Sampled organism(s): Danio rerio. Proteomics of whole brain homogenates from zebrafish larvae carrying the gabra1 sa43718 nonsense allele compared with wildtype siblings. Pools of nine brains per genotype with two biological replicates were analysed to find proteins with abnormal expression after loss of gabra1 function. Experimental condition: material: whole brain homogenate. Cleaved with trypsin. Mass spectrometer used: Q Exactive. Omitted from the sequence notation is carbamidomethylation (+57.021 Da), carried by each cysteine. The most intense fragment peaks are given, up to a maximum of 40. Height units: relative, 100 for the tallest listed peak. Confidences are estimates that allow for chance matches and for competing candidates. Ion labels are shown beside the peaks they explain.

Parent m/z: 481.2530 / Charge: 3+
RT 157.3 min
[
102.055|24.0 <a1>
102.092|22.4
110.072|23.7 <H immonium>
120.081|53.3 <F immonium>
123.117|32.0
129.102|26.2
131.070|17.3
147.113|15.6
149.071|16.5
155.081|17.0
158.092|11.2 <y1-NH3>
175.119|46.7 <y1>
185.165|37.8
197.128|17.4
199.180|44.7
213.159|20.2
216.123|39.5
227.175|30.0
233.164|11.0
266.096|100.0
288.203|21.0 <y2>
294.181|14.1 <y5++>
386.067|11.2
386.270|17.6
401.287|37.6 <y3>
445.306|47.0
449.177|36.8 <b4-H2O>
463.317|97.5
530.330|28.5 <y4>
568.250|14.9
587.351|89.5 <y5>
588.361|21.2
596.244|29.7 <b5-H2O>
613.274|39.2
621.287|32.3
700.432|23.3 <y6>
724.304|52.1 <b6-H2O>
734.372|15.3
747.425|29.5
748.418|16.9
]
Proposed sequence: EAEHFQLGELLR
How sure: very strong
Chemical formula: C64H100N18O20
Matched intensity: 38%
Cleavages seen: 6 of 11
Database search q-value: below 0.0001
From protein: BTB/POZ domain-containing protein KCTD8 (kctd8, Q3L1G3)
Protein's organism: Danio rerio
Precursor neutral mass: 1440.737 Da
Order taken from the database: E1-Q6